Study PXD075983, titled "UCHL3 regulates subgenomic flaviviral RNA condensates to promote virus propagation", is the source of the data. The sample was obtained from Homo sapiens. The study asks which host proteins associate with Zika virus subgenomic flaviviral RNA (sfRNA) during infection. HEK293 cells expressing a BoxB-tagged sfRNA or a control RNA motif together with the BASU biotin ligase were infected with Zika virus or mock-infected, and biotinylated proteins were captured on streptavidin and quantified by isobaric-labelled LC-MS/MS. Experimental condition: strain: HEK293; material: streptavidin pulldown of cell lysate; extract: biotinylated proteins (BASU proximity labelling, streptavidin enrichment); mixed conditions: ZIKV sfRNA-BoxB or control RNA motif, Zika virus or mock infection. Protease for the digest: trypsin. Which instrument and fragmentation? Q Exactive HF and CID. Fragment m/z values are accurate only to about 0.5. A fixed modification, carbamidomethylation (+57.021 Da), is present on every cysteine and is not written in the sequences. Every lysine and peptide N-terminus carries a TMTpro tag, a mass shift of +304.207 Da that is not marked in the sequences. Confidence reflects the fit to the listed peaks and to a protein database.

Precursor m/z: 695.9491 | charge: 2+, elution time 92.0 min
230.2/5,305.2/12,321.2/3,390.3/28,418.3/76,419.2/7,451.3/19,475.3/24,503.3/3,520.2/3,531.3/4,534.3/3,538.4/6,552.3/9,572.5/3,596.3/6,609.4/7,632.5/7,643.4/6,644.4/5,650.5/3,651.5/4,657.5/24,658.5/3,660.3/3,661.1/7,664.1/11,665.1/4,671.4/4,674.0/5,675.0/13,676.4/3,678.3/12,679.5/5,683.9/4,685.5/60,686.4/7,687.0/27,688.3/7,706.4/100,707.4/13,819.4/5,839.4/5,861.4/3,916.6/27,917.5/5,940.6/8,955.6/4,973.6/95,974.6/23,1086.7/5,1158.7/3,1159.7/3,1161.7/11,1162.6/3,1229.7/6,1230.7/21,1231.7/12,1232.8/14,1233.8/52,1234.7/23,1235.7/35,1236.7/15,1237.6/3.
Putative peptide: IGPLPGTK 99%
PTMs: only the fixed ones | Chemical formula: C52[13C]14H113N11[15N]4O16 | Monoisotopic mass: 1389.8841 Da | Bond coverage: 7 of 7 | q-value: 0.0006 | Precursor neutral mass: 1389.884 Da | Order not fixed by the main ion series: none
Interpreted peaks:
a1 390.3
b1 418.3
b1 isotope 419.2
y1 451.3
b2 475.3
y2-H2O 534.3
y2 552.3
b3 572.5
y3 609.4
a4 657.5
b4 685.5
b4 isotope 686.4
precursor-H2O++ 687.0
y4 706.4
y4 isotope 707.4
b6 839.4
y6 916.6
y6 isotope 917.5
b7 940.6
y7-H2O 955.6
y7 973.6
y7 isotope 974.6